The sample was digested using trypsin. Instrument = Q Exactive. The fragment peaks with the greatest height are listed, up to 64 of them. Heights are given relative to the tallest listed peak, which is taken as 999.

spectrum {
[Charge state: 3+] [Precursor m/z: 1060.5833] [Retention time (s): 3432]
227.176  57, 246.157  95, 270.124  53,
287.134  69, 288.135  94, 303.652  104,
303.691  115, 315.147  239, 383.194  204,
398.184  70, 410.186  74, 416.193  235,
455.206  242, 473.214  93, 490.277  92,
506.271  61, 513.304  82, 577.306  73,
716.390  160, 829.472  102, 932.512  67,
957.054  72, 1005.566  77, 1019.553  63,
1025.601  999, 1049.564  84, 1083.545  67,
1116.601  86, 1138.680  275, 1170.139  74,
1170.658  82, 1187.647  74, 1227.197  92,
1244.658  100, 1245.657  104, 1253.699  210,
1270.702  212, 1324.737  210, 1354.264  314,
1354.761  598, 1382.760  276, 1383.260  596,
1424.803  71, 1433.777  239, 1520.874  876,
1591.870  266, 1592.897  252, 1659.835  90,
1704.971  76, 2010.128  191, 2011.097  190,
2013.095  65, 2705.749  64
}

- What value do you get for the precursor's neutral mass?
  From (m/z − 1.00728) × 3 we get 3178.728 Da.

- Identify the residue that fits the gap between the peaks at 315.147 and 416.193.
  The distance between the peaks is 101.046, which fits the residue mass of threonine (T), 101.048.

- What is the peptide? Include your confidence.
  {"GAWTGPASLELSPHALAPVADLPVLEIVEAR": 0.99}

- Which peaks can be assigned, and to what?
  246.157 y2 | 270.124 internal WT-H2O | 288.135 internal WT | 315.147 b3 | 383.194 internal PVAD | 398.184 b4-H2O | 416.193 b4 | 455.206 b5-H2O | 473.214 b5 | 490.277 internal PHALA | 513.304 y9++ | 716.390 y6 | 829.472 y7 | 957.054 y18++ | 1005.566 y19++ | 1025.601 y9 | 1083.545 b11 | 1138.680 y10 | 1170.139 y22++ | 1253.699 y11 | 1324.737 y12 | 1354.264 y26++ | 1354.761 y26++ isotope | 1382.760 y27++ | 1383.260 y27++ isotope | 1424.803 y28-NH3++ | 1520.874 y14 | 1659.835 b17 | 1704.971 y16 | 2010.128 y19

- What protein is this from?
  Acetoacetate decarboxylase (adc, A0A125AVJ4, Burkholderia ubonensis), residues 196 to 226; it is shared, with other genes numbering 1.

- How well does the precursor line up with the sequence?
  Theoretical m/z 1060.5748; mass error +8.0 ppm.

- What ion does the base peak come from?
  m/z 1025.601 = y9; the last 9 residues (PVLEIVEAR), charge 1+.